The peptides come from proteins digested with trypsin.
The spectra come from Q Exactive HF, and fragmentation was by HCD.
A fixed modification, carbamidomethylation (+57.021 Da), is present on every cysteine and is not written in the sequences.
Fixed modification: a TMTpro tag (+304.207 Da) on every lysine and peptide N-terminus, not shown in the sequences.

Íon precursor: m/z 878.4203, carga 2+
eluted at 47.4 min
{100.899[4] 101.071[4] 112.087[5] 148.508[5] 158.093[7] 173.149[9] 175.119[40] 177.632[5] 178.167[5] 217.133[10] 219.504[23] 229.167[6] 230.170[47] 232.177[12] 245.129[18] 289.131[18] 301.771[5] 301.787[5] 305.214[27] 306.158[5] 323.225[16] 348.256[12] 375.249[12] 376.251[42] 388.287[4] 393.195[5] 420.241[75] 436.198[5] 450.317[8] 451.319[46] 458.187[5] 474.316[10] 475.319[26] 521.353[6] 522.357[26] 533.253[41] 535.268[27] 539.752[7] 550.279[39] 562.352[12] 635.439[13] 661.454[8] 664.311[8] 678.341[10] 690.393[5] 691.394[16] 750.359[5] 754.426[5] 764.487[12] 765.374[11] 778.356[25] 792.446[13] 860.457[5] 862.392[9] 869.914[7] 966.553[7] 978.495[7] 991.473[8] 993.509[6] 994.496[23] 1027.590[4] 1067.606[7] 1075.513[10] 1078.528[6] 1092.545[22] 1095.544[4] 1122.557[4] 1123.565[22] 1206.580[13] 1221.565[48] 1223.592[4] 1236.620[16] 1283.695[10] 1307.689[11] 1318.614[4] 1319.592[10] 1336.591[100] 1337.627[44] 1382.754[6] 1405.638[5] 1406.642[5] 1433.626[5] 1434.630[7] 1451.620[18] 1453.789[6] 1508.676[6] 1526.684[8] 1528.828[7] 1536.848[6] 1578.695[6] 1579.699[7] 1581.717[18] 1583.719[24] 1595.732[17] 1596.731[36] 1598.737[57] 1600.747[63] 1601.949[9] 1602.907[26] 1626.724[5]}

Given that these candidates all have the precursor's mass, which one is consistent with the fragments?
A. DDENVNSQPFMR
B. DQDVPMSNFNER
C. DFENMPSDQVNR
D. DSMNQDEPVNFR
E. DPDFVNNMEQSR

Option A, DDENVNSQPFMR. The b and y ion matches total 14 for A, 4 for B, 4 for C, 5 for D and 4 for E.

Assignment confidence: confident
Marked peaks: immonium Q 101.071; immonium R-NH3 112.087; y1-NH3 158.093; y1 175.119; y2-NH3 289.131; tag ion 305.214; y2 306.158; b1 420.241; y3-NH3 436.198; internal-DENV 458.187; y4-NH3 533.253; b2 535.268; y4 550.279; b3 664.311; y5 678.341; a4 750.359; y6 765.374; b4 778.356; y7-NH3 862.392; parent-NH3^2 869.914; y8 978.495; b6 991.473; y9-NH3 1075.513; y10 1221.565; y11 1336.591; b11 1581.717